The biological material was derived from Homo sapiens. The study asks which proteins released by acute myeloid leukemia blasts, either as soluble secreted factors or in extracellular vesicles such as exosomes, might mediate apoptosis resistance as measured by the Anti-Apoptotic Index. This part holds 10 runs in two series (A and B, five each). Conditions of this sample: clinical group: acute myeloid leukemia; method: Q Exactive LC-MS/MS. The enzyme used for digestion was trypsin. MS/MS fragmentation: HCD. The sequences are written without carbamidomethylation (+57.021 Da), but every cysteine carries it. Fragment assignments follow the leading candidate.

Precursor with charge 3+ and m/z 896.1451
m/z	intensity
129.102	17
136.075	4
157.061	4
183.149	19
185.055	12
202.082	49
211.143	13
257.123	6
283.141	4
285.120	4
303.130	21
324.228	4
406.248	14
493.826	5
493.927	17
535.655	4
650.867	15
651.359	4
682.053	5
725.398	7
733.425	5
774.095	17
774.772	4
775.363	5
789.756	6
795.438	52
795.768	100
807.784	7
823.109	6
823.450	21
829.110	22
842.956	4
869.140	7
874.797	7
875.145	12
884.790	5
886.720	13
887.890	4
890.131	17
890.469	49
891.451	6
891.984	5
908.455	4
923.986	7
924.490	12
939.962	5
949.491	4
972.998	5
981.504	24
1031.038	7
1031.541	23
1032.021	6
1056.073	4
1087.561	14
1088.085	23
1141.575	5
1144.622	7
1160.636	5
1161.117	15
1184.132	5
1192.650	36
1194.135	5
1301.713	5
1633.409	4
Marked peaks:
795.768	y21+++ iso1
795.438	y21+++
890.469	prec-NH3+++
202.082	b2
1192.650	y21++
981.504	y17++
303.130	b3
129.102	y1-H2O
890.131	prec-H2O+++
650.867	y11++
406.248	y3
185.055	b2-NH3
924.490	y16++ iso1
1031.038	y18++
923.986	y16++
733.425	y6
1184.132	y21-NH3++
972.998	y17-NH3++
324.228	PIL internal
285.120	b3-H2O
Putative peptide: SNTPILVDGKDVM(ox)PEVNKVLDKMK
ID confidence: 90%
Formula: C116H200N30O38S2
Error: +2.0 ppm
Bond coverage: 8 of 23
Order not shown by the fragments: S1-N2, P4-L6, G9-M13, P14-K18, V19-D21, K22-K24